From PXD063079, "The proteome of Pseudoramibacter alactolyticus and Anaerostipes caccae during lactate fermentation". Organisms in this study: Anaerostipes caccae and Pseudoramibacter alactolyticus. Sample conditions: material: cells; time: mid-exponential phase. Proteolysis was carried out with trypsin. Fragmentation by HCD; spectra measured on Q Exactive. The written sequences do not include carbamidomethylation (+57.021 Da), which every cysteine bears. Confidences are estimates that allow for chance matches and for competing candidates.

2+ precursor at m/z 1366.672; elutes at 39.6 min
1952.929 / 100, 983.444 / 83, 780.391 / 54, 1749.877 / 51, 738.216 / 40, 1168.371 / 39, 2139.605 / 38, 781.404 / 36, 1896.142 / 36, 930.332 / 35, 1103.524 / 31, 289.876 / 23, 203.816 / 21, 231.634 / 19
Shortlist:
- VVSEIHDPVTTTDELIPSGETSSYR [tentative]
Fragment annotation: 780.391 b7+, 983.444 y9+, 1749.877 b16+, 1952.929 y18+